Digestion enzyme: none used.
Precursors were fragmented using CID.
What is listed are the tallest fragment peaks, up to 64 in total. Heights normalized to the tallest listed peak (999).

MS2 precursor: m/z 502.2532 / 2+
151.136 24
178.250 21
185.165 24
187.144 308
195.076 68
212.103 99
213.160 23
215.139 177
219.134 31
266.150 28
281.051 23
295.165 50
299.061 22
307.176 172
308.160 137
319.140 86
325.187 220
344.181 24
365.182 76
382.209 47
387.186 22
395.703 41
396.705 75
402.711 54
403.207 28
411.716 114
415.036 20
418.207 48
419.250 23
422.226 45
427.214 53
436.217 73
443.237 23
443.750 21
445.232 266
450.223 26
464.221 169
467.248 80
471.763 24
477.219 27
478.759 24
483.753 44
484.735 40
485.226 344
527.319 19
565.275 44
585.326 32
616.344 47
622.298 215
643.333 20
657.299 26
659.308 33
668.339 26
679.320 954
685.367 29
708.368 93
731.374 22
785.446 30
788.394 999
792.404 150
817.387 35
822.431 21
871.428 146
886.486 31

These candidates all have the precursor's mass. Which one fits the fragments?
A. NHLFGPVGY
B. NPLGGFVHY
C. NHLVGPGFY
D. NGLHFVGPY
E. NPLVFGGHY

Selected: B, NPLGGFVHY. Matched fragment ions of the b and y series: 3 for A, 14 for B, 3 for C, 4 for D and 10 for E.

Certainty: 99%
Fragment ions: 319.140 y2; 418.207 y3; 565.275 y4; 622.298 y5; 679.320 y6; 792.404 y7; 396.705 y7++; 445.232 y8++; 212.103 b2; 325.187 b3; 382.209 b4; 685.367 b7; 822.431 b8; 411.716 b8++; 195.076 b2-NH3; 307.176 b3-H2O; 308.160 b3-NH3; 365.182 b4-NH3; 668.339 b7-NH3; 402.711 b8-H2O++; 403.207 b8-NH3++